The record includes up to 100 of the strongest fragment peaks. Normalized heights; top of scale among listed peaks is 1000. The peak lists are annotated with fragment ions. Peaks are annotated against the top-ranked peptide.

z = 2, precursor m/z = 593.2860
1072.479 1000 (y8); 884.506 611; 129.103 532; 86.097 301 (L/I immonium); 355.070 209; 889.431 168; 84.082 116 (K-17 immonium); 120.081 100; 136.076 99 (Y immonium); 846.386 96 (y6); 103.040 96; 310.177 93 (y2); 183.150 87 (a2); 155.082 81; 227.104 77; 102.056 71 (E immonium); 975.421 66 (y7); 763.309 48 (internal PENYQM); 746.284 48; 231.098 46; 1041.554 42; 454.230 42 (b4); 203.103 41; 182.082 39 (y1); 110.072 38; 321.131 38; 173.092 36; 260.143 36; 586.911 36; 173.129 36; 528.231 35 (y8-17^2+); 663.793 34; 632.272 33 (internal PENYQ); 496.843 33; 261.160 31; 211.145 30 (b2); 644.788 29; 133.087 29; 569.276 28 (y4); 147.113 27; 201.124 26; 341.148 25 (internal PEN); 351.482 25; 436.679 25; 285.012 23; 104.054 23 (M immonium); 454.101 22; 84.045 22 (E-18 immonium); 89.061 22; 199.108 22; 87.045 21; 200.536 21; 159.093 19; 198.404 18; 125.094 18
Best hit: LPENYQMKY (99%)
PTMs: none
Chemical formula: C54H80N12O16S
Calculated mass: 1184.5536 Da
Intensity explained: 45%
Bond coverage: 7 of 8
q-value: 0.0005
Precursor neutral mass: 1184.557 Da
Order not shown by the fragments: Q6-M7

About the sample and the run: The analysed material came from Homo sapiens. Recorded for this sample: material: lung tumor tissue; clinical group: non-small cell lung carcinoma; extract: MHC class I immunoprecipitation (W6/32), eluted peptides. The samples were not digested with a protease. Acquisition was done on orbitrap.